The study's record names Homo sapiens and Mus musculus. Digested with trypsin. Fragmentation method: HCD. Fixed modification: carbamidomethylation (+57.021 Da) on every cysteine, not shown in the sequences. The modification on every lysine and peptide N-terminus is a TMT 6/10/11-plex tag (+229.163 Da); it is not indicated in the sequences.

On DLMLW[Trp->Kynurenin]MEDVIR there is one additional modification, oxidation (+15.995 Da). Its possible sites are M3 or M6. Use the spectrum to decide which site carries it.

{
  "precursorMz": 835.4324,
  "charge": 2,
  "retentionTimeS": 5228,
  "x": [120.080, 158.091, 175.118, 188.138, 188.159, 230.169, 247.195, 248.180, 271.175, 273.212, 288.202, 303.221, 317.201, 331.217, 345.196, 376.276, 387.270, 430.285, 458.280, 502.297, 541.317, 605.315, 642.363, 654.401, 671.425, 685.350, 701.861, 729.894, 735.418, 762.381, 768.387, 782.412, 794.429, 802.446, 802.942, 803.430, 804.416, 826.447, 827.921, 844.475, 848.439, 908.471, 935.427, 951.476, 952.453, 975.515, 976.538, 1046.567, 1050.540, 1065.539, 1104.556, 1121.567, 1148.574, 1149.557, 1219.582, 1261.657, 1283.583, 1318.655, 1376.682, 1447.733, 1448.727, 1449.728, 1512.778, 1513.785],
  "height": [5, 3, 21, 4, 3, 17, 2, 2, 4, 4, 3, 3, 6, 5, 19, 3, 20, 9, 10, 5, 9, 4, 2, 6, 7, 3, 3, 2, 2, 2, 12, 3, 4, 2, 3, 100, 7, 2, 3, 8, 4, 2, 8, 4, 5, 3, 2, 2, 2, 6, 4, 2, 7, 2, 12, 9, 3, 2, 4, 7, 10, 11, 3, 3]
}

The answer is M3, corresponding to DLM[Oxidation]LW[Trp->Kynurenin]MEDVIR. When tested against b3 at 605.315, y7 at 952.453 and y8 at 1065.539, the placement at M3 holds and the placement at M6 does not.

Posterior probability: 0.90
Identified fragments: 158.091 y1-NH3, 175.118 y1, 230.169 cleaved tag, 271.175 y2-NH3, 288.202 y2, 317.201 a1, 345.196 b1, 387.270 y3, 430.285 a2, 458.280 b2, 502.297 y4, 541.317 b3-CH4SO, 605.315 b3, 654.401 b4-CH4SO, 762.381 y6, 803.430 prec-CH4SO++, 844.475 b5-CH4SO, 908.471 b5, 935.427 y7-NH3, 952.453 y7, 975.515 b6-CH4SO, 1065.539 y8, 1104.556 b7-CH4SO, 1148.574 y9-CH4SO, 1219.582 b8-CH4SO, 1261.657 y10-CH4SO, 1283.583 b8, 1318.655 b9-CH4SO